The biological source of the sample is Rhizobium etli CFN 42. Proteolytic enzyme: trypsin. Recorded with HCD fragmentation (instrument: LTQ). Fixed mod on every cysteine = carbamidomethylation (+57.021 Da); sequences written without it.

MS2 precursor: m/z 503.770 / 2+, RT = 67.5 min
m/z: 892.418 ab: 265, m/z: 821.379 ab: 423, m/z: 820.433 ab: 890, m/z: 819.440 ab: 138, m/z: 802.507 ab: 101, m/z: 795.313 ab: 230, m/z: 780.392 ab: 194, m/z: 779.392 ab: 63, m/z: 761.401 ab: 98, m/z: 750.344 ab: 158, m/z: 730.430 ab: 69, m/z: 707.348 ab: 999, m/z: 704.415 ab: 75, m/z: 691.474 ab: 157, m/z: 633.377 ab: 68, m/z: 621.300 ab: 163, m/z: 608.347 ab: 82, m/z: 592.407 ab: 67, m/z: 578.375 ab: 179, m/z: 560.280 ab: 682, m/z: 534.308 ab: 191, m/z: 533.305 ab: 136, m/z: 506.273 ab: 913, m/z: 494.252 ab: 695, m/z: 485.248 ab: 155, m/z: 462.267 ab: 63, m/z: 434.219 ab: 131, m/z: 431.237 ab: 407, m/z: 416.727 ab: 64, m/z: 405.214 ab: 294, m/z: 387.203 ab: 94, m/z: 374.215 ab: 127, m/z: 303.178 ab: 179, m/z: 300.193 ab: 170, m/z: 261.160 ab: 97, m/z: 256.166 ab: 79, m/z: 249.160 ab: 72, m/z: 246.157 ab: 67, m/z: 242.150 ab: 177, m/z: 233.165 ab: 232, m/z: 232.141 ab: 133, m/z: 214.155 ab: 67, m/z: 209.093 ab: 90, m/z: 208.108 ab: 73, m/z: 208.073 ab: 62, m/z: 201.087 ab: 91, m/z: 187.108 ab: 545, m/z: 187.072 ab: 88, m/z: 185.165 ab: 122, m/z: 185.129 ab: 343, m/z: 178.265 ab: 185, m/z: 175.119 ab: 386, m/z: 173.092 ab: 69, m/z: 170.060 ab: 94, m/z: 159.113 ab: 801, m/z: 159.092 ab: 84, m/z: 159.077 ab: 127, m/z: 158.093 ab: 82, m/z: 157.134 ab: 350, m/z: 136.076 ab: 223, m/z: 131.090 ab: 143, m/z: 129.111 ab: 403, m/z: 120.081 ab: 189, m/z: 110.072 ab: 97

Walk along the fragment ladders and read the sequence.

At charge 2+, a precursor m/z of 503.770 gives a neutral mass of 1005.525 Da.

y series, C-terminal end first, starting from the mass of water plus a proton (19.018):
y1 175.119: +156.101 = R
y2 246.157: +71.038 = A
y3 374.215: +128.058 = Q
y4 431.237: +57.022 = G
y5 560.280: +129.043 = E
y6 707.348: +147.068 = F
y7 820.433: +113.085 = L/I
Gap between the last y ion and the whole peptide (MH+): 186.10 = perhaps S + V (order unknown)

b-ion ladder, read starting at the N-terminus, from a single proton (1.007):
b2 187.108: +186.101 = perhaps S + V (order unknown)
b3 300.193: +113.085 = L/I

The steps fix [186.101]LFEGQAR, where a mass stands for residues that they leave open. Any L could be I.

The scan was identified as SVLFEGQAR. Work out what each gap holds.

186.101 = SV (calculated 186.100)
Its calculated mass is 1005.524 Da, and the precursor gives 1005.525.

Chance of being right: 99%
Fragment annotation: {"y6": 707.35, "y7": 820.43, "a2": 159.11, "y5": 560.28, "b2": 187.11, "y4": 431.24, "y1": 175.12, "Imm-F": 120.08, "b3": 300.19, "y3": 374.22, "y1-NH3": 158.09, "y2": 246.16}